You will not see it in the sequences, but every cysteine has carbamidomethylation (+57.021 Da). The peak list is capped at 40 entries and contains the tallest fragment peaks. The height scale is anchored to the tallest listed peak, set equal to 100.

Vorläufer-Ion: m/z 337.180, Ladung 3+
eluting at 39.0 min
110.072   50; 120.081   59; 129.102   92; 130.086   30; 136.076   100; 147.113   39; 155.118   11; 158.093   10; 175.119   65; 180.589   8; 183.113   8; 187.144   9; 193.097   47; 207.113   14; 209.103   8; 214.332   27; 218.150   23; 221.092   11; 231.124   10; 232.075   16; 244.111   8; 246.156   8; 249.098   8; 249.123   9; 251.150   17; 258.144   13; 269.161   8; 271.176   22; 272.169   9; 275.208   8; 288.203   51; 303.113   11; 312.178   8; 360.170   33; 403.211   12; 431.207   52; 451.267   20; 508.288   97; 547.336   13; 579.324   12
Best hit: KACAAGYIR (0.99)
Mods: only the fixed ones; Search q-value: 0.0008; Measured neutral mass: 1008.518 Da; Residues whose order the peaks leave open: K1-C3
Fragment matches: Y immonium (136.076); y1-NH3 (158.093); y1 (175.119); b3^2 (180.589); b2-NH3 (183.113); int. GY-CO (193.097); int. GY (221.092); int. AC (232.075); y2-NH3 (271.176); y2 (288.203); int. ACA (303.113); b3 (360.170); a4 (403.211); b4 (431.207); y3 (451.267); y4 (508.288); y5 (579.324)

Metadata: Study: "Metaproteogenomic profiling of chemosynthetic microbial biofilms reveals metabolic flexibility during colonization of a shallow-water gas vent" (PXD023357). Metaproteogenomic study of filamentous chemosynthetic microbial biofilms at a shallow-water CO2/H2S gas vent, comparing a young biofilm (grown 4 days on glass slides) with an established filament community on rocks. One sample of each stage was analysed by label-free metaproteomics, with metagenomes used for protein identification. Proteins extracted in Laemmli buffer with DTT, sonication, 95 °C, then urea; SDS-PAGE in-gel tryptic digest; label-free nanoLC-MS/MS on C18 with Q Exactive HF, data-dependent top-20 HCD; X!Tandem search against metagenomes. The sample: organism: microbial mat metagenome (Epsilon- and Gammaproteobacteria); material: filamentous microbial biofilm; setting: shallow-water marine gas vent, about 3 m depth; extract: total protein, Laemmli buffer and urea, in-gel trypsin digest; method: label-free nanoLC-MS/MS, C18, Q Exactive HF, data-dependent acquisition. Protease for the digest: trypsin.